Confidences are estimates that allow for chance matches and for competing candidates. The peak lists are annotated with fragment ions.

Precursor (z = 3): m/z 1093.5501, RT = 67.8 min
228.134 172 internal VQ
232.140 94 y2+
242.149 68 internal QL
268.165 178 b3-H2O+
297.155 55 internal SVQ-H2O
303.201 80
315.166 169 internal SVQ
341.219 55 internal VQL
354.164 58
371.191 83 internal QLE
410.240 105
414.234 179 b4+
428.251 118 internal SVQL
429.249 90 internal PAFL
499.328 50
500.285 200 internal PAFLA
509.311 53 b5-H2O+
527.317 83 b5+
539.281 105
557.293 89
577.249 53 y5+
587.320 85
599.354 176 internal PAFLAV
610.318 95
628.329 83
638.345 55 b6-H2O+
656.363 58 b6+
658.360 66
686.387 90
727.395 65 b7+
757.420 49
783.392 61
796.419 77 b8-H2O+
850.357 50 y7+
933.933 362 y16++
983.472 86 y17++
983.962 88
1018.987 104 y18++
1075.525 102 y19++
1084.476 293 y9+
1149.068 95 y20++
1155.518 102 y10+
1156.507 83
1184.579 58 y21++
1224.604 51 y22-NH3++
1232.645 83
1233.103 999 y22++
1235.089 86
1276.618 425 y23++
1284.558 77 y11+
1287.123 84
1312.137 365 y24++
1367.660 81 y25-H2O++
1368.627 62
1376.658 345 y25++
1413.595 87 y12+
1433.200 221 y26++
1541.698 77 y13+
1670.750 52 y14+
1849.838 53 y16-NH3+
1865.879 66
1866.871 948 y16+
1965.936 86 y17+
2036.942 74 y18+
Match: VSVQLEASPAFLAVPVEKEQ(+0.98)APHC(+57.02)IC(+57.02)ANGR [high, 98%]
Elemental formula: C142H228N40O45S2
Theoretical neutral mass: 3277.6224 Da
Matched intensity: 82%
Backbone bonds with an ion: 20 of 29
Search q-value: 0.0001
Source protein: Alpha-2-macroglobulin (A2M, P01023)
Protein positions: 824-853
Organism: Homo sapiens
Order taken from the database: V1-Q4, P15-V16, P22-H23, C24-I25, C26-N28, G29-R30

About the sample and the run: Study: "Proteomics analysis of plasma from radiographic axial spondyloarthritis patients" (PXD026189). Origin (species): Homo sapiens. Conditions of this sample: material: depleted plasma; treatment: adalimumab; clinical group: axial spondyloarthritis, non-responder. Protein cleavage by trypsin. For these measurements the instrument was Q Exactive HF.